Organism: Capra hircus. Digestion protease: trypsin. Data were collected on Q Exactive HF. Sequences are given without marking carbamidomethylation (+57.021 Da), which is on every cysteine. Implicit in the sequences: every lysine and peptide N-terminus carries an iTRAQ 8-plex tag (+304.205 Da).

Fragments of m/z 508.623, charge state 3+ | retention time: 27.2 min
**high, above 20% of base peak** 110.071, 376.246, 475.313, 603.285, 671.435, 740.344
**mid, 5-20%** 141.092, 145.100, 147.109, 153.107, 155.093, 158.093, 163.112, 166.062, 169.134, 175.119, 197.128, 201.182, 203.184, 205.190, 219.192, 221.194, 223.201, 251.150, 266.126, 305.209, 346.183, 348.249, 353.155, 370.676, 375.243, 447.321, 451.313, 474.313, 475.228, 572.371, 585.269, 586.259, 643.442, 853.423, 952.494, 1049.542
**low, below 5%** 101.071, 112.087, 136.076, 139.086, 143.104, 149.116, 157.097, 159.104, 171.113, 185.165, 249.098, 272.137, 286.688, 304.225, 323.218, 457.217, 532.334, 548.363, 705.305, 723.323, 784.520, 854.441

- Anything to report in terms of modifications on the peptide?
  No modification to report.

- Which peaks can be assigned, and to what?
  y1: 175.119
y3: 346.183
y4: 475.228
y5: 603.285
y6: 740.344
y6 2+: 370.676
y7: 853.423
y8: 952.494
y9: 1049.542
b1: 376.246
b2: 475.313
b3: 572.371
b4: 671.435
b5: 784.520
y1-NH3: 158.093
y2-NH3: 272.137
y4-H2O: 457.217
y5-H2O: 585.269
y5-NH3: 586.259
y6-NH3: 723.323
a1: 348.249
a2: 447.321
a4: 643.442
int VP-CO: 169.134
int VP: 197.128
int IH: 251.150
int HQ: 266.126
immonium Q: 101.071
immonium H: 110.071
immonium R-NH3: 112.087

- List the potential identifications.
  AVPVIHQEGNR [high]

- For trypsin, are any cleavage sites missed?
  None present.